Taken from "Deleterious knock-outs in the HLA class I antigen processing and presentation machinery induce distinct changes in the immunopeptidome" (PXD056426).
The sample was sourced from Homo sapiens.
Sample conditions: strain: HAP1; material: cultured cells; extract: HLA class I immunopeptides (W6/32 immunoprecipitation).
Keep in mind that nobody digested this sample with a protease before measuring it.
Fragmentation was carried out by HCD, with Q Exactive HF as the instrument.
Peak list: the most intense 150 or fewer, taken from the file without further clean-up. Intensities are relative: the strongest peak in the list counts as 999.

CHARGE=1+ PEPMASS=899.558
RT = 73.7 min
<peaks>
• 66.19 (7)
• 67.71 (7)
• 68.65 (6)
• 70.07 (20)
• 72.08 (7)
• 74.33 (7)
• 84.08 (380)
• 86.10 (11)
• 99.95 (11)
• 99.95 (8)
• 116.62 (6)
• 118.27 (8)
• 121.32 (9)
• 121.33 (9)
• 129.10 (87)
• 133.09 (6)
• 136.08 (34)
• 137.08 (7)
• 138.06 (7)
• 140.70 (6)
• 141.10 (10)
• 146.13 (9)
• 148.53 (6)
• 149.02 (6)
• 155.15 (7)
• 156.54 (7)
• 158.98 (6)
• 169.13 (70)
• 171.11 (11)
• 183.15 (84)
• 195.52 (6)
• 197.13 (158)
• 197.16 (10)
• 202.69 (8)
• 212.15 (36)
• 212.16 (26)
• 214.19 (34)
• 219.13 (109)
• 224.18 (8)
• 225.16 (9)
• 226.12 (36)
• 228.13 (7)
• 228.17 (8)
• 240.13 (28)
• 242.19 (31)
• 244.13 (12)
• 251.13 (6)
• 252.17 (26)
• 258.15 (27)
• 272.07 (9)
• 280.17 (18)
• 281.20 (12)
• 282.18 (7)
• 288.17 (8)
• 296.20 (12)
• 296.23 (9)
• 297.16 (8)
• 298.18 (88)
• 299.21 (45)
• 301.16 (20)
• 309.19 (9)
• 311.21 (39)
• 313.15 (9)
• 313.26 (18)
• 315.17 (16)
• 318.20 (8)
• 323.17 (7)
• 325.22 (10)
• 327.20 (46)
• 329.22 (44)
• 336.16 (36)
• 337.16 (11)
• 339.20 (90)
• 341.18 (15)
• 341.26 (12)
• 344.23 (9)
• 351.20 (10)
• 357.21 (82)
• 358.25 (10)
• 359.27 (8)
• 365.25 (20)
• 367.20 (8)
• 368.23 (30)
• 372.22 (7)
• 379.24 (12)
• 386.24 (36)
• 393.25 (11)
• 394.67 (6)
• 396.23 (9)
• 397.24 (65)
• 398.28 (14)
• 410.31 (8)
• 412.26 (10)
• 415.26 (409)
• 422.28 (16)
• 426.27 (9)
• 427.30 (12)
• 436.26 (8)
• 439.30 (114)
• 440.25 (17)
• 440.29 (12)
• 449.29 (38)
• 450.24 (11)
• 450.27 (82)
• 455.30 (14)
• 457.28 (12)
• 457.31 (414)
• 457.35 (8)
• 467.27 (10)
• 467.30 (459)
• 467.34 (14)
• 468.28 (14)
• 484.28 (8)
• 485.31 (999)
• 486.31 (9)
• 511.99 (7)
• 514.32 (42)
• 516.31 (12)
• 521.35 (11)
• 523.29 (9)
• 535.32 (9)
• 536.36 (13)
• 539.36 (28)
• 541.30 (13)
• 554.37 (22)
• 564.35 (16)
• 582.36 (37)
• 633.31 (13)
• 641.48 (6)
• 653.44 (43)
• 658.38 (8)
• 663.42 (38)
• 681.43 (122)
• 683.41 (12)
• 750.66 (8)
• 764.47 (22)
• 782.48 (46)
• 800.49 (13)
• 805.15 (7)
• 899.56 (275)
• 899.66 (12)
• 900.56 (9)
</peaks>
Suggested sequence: KLGSVPVTV
Posterior probability: 0.99
PTMs: none
Formula: C41H74N10O12
Theoretical neutral mass: 898.5488 Da
Backbone bonds with an ion: 7 of 8
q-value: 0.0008
Protein: TRPM8 channel-associated factor 1 (TCAF1, Q9Y4C2)
Position in protein: 623-631
Species: Homo sapiens
Assignments: imm P at 70.07, imm V at 72.08, imm K-NH3 at 84.08, imm L/I at 86.10, int VP-CO at 169.13, int LG at 171.11, int VP at 197.13, a2 at 214.19, y2 at 219.13, int GSV-H2O at 226.12, int LGS-H2O at 240.13, b2 at 242.19, int GSV at 244.13, int LGS at 258.15, int PVT-H2O at 280.17, int VPV at 296.20, int PVT at 298.18, b3 at 299.21, y3 at 318.20, int GSVP at 341.18, int LGSV at 357.21, a4 at 358.25, b4-H2O at 368.23, b4 at 386.24, y4-H2O at 397.24, y4 at 415.26, a5 at 457.31, b5-H2O at 467.30, b5-NH3 at 468.28, b5 at 485.31, b5 isotope at 486.31, y5 at 514.32, a6 at 554.37, b6-H2O at 564.35, b6 at 582.36, a7 at 653.44, y7 at 658.38, b7-H2O at 663.42, b7 at 681.43, b8-H2O at 764.47, b8 at 782.48, precursor at 899.56, precursor isotope at 900.56